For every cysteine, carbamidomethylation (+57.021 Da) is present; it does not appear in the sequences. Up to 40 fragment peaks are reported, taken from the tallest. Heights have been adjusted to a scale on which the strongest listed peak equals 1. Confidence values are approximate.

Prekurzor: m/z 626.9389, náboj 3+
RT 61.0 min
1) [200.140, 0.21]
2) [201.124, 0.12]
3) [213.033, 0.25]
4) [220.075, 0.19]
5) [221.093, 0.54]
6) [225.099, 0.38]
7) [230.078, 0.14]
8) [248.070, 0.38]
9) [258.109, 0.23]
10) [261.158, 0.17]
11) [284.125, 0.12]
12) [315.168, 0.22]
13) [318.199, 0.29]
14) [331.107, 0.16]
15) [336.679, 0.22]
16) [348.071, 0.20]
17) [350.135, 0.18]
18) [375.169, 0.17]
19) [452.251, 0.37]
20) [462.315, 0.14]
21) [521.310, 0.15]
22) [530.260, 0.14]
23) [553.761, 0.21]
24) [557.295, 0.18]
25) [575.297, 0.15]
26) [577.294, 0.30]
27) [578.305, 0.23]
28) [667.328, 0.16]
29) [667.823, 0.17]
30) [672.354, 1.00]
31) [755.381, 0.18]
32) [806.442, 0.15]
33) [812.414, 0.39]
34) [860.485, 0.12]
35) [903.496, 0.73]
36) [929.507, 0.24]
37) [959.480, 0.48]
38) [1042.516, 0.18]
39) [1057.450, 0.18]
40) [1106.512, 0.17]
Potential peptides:
  SCTVNIM(ox)FGT(ph)PQEHR(+6) (prob. 0.99)
Calculated monoisotopic mass: 1877.7897 Da
Explained intensity: 51%
From protein: Nuclear receptor coactivator 5 (NCOA5, Q9HCD5)
Protein positions: 265-279
Species: Homo sapiens
Precursor neutral mass: 1877.795 Da
Fragment ions: 672.354 [y5] | 959.480 [y8-H3PO4] | 812.414 [y7-H3PO4] | 248.070 [b2] | 318.199 [y2] | 258.109 [int(QE)] | 336.679 [y5²⁺] | 315.168 [int(TVN)] | 553.761 [y9-H3PO4²⁺] | 220.075 [a2] | 755.381 [y6-H3PO4] | 1057.450 [y8] | 557.295 [y4-H2O] | 1106.512 [y9-H3PO4] | 375.169 [int(NIM(ox))] | 667.823 [y11-H3PO4²⁺+i] | 331.107 [b3-H2O] | 667.328 [y11-H3PO4²⁺] | 575.297 [y4] | 201.124 [int(TV)]

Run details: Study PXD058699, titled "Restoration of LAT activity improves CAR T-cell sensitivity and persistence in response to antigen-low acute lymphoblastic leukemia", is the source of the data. The analysed material came from Homo sapiens. SDS/TCEP lysis, SP3 digestion with Lys-C/trypsin, TiO2 then Fe-NTA phosphopeptide enrichment, high-pH C18 fractionation into 12 concatenated fractions; SILAC (light/medium/heavy) analysed on Q Exactive HF-X. The sample: strain: Jurkat (CD22BBz CAR clone) co-incubated with NALM6; material: cells; time: 15 min co-incubation; extract: phosphopeptides (TiO2 and Fe-NTA enrichment); fraction: high pH fraction 11. The digesting enzyme was trypsin. Recorded with HCD fragmentation (instrument: Q Exactive HF-X).